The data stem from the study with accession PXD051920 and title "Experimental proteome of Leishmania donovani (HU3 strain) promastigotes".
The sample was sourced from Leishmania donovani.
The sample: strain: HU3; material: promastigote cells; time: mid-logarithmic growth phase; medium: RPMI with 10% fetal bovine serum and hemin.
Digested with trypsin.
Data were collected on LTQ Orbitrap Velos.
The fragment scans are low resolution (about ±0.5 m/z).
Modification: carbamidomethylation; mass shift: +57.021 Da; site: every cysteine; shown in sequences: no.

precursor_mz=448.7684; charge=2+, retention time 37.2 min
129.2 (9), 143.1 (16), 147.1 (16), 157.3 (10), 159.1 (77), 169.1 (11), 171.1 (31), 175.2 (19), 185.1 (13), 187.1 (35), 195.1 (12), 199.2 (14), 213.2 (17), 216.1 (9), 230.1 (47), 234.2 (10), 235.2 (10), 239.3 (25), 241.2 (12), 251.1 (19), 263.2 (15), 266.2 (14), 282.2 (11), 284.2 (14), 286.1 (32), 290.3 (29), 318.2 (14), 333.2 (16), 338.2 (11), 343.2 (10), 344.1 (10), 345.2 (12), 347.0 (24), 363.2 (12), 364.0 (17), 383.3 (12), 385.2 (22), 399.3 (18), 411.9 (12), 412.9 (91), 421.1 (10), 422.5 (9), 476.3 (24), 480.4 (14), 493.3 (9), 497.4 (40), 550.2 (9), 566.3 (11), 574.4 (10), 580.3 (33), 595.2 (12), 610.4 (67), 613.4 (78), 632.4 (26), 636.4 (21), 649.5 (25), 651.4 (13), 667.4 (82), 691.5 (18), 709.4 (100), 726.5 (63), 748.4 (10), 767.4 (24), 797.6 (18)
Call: VALHELSK, 99%
Modifications: none
Elemental formula: C40H69N11O12
Theoretical neutral mass: 895.5127 Da
Mass error: +10.6 ppm
Explained intensity: 21%
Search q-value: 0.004
From protein: Hypothetical_protein_conserved (CGC20_32770, A0A3S7X0N0)
Neutral mass: 895.522 Da
Stretches of unproven order: E5-L6
Annotated peaks:
  147.1 y1
  234.2 y2
  476.3 y4
  613.4 y5
  726.5 y6
  797.6 y7
  399.3 y7++
  171.1 b2
  284.2 b3
  129.2 y1-H2O
  216.1 y2-H2O
  266.2 b3-H2O
  143.1 a2